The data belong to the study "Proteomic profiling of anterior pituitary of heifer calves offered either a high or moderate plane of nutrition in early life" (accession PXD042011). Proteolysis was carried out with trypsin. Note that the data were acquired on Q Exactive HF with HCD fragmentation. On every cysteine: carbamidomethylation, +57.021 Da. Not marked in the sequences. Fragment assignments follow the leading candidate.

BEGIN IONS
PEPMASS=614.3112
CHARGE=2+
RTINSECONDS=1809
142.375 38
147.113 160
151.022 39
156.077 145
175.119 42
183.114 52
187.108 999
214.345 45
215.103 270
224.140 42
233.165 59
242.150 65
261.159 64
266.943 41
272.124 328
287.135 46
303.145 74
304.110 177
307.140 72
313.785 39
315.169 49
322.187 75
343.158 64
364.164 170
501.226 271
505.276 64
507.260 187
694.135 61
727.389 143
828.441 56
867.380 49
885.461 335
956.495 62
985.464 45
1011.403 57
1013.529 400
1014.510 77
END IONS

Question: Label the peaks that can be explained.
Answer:
147.113 y1
187.108 a2
215.103 b2
272.124 b3
287.135 int GAGT
307.140 y2
343.158 b4
364.164 y3
501.226 b6
507.260 y10²⁺
727.389 b8
828.441 y7
885.461 y8
956.495 y9
1013.529 y10

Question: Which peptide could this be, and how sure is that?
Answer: DVGAGTLLHGCK [99%]

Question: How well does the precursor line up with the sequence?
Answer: From the calculated m/z, 614.3112, an error of +0.1 ppm follows.

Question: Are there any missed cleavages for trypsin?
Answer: None were missed.

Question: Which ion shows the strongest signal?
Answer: The peak at m/z 187.108 comes from a2, that is, the first 2 residues (DV), charge 1+, minus CO.

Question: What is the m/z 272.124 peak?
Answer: mz=272.124; ion=b3; description=the first 3 residues (DVG), charge 1+